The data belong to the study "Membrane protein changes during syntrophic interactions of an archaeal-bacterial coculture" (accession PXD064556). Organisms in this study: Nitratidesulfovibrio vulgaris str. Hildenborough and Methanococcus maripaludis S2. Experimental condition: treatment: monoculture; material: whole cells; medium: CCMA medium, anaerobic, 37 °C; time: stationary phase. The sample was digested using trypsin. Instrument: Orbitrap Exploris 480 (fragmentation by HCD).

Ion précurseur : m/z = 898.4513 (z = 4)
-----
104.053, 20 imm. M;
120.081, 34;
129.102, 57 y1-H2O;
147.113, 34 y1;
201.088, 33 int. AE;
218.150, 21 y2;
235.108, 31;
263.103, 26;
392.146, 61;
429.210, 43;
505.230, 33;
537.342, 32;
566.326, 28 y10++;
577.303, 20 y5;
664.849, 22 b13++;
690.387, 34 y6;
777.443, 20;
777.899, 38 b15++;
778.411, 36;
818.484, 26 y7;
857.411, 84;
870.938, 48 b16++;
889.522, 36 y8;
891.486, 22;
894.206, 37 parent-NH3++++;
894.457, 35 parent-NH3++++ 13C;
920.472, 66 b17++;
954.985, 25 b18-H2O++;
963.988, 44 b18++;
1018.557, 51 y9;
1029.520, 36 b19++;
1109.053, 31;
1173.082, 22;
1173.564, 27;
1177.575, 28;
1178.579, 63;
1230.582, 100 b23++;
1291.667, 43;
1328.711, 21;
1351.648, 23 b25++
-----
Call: GSSGSTRPLRTEVPEWVSMSAEDIEAKIVEMAK
Conf.: 99%
Molecular formula: C153H252N42O53S2 | Monoisotopic mass: 3589.7756 Da | Organism: Methanococcus maripaludis | Measured neutral mass: 3589.776 Da | Residues whose order the peaks leave open: G1-V13, P14-E15, S20-D23, V29-M31